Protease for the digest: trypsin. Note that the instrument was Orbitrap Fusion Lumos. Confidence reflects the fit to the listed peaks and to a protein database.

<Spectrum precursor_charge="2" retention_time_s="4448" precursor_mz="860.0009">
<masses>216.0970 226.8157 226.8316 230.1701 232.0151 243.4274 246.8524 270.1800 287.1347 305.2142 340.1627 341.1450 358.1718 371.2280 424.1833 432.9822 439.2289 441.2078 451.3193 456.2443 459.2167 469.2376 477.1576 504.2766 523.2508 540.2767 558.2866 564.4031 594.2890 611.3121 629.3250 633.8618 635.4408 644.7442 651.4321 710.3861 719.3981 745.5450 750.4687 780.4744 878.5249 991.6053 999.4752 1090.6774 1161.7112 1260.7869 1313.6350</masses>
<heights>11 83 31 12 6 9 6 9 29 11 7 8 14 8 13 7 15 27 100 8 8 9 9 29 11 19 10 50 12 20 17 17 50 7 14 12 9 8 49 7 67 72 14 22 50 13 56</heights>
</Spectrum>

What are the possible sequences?
TNAATVAVIQDALK(tmtpro), almost certain

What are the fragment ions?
[(451.3193, "y1"), (564.4031, "y2"), (635.4408, "y3"), (750.4687, "y4"), (878.5249, "y5"), (991.6053, "y6"), (1090.6774, "y7"), (1161.7112, "y8"), (1260.7869, "y9"), (216.0970, "b2"), (287.1347, "b3"), (358.1718, "b4"), (459.2167, "b5"), (558.2866, "b6"), (629.3250, "b7"), (340.1627, "b4-H2O"), (341.1450, "b4-NH3"), (441.2078, "b5-H2O"), (540.2767, "b6-H2O"), (611.3121, "b7-H2O"), (710.3861, "b8-H2O"), (270.1800, "internal VAV"), (371.2280, "internal TVAV"), (456.2443, "internal VIQD"), (305.2142, "whole tag")]